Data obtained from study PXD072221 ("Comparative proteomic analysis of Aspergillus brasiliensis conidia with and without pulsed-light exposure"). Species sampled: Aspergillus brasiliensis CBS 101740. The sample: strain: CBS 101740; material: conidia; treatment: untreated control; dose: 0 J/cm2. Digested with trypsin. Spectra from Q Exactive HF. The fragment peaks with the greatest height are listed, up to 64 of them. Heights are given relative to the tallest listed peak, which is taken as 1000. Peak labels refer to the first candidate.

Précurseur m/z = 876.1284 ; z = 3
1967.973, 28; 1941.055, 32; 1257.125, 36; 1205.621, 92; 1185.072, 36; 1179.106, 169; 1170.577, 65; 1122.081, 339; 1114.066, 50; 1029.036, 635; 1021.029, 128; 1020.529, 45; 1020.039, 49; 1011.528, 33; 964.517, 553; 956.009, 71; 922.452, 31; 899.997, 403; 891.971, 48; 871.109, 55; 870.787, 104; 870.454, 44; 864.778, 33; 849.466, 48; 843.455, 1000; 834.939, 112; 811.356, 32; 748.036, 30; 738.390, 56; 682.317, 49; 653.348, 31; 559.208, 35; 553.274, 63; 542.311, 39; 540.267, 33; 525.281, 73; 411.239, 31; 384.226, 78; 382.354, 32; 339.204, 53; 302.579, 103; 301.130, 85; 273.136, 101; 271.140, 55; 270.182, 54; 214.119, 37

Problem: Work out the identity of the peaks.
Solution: 540.267 = y4; 653.348 = y5; 849.466 = y7; 1205.621 = y10; 738.390 = y12^2; 843.455 = y14^2; 899.997 = y15^2; 964.517 = y16^2; 1029.036 = y17^2; 1122.081 = y18^2; 1179.106 = y19^2; 1257.125 = y21^2; 270.182 = b3; 384.226 = b4; 834.939 = y14-17^2; 956.009 = y16-17^2; 1020.039 = y17-18^2; 1170.577 = y19-17^2; 553.274 = b5-17; 682.317 = b6-17; 811.356 = b7-17; 1020.529 = b9-18; 870.454 = prec-17^3; 214.119 = VN internal; 271.140 = GVN internal; 273.136 = NW-28 internal; 301.130 = NW internal; 870.787 = prec-17^3 iso1

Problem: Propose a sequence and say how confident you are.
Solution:
1) LGVNWEELPINRPVC[+57.0215]PVLNHNR | 0.99